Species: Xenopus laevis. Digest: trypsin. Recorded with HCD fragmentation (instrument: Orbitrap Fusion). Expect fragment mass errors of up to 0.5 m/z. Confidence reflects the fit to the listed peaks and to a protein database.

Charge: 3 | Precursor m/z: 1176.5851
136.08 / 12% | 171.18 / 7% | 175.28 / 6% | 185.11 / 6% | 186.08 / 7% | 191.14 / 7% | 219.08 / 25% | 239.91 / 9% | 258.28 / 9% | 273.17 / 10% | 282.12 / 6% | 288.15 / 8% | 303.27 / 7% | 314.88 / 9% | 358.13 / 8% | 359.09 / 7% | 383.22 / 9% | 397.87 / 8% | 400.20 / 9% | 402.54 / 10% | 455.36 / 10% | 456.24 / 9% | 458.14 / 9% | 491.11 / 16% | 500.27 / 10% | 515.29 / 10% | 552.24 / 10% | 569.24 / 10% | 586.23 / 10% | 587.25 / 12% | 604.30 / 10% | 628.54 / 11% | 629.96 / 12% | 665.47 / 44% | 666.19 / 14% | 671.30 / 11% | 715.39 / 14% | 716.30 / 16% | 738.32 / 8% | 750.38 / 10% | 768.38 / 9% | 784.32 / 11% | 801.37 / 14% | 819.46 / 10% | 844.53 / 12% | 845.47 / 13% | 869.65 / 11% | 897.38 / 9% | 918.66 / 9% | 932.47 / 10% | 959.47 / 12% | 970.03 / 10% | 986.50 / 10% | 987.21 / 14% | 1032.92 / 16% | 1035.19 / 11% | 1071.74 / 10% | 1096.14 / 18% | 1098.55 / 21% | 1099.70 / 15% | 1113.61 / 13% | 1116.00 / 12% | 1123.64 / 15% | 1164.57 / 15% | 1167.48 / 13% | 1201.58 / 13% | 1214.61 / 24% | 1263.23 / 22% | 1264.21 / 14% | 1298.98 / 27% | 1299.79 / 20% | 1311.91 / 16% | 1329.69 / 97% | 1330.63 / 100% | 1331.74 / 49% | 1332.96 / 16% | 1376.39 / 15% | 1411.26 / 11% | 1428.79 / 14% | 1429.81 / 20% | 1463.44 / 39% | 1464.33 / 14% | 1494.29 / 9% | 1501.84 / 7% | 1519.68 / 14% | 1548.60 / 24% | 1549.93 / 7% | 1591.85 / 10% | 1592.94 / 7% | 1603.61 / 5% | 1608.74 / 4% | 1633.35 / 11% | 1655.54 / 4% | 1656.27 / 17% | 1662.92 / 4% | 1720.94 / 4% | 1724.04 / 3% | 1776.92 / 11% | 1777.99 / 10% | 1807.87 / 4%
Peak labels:
  303.27 y(2) +RK
  515.29 y(4) +IV
  258.28 y(4)(2+)
  628.54 y(5) +I
  314.88 y(5)(2+)
  715.39 y(6) +S
  358.13 y(6)(2+)
  844.53 y(7) +E
  959.47 y(8) +D
  1329.69 y(12)
  665.47 y(12)(2+)
  1428.79 y(13) +V
  1591.85 y(14) +Y
  1662.92 y(15) +A
  1776.92 y(17) +GG
  1098.55 y(22)(2+)
  1263.23 y(25)(2+) +VVM
  1298.98 y(26)(2+) +A
  1519.68 y(30)(2+)
  1655.54 y(33)(2+) +SQG
  219.08 b(2) +MS
  491.11 b(5) +SQG
  604.30 b(6) +I
  819.46 b(8) +SQ
  932.47 b(9) +I
  1201.58 b(12) +AVV
  1214.61 y(11)-H2O
  288.15 b(3)-H2O
  586.23 b(6)-H2O
  801.37 b(8)-H2O
  986.50 b(10)-NH3
  191.14 a(2)
  587.25 b(6)-NH3 or y(17)-H2O(3+)
  136.08 immonium Y
  1330.63 y(12) isotope
  1592.94 y(14) isotope
  1777.99 y(17) isotope
ID: MSSQGISQIAVVMGSCTAGGAYVPAMADESIIVRK
Assignment confidence: near certain
Bonds covered: 19 of 34